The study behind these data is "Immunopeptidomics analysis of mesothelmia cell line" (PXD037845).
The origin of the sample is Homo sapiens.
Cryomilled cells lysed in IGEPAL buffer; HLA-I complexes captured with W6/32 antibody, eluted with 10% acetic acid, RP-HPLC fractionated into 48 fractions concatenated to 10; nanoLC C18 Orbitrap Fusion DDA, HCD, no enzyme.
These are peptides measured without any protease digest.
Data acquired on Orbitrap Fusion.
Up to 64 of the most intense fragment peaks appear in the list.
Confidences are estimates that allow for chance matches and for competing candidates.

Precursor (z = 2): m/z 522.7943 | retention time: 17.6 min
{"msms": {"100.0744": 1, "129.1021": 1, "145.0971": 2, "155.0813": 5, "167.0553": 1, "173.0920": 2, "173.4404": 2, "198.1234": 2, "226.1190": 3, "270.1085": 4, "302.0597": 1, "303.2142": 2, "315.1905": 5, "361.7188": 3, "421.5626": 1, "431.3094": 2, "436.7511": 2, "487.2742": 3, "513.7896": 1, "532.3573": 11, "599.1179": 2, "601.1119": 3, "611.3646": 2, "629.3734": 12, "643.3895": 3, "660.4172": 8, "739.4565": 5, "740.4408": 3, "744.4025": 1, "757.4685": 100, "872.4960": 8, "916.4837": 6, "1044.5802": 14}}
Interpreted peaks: 303.21: y2 +RK, 431.31: y3 +K, 532.36: y4 +T, 660.42: y5 +Q, 757.47: y6 +P, 872.50: y7 +D, 436.75: y7 2+, 487.27: y8 2+ +T, 173.09: b2 +AT, 129.10: y1-H2O, 643.39: y5-NH3, 739.46: y6-H2O, 740.44: y6-NH3, 155.08: b2-H2O, 270.11: b3-H2O, 145.10: a2, 513.79: precursor-H2O 2+, 1044.58: precursor, 198.12: internal PQ-CO, 226.12: internal PQ, 611.36: internal PQTKR
Peptide call: ATDPQTKRK
Assignment confidence: 0.99
Mods: none; Formula: C43H77N15O15; Calculated mass: 1043.5724 Da; Mass error: +1.6 ppm; Intensity explained: 82%; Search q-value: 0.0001; Protein's organism: Homo sapiens; Stretches of unproven order: R8-K9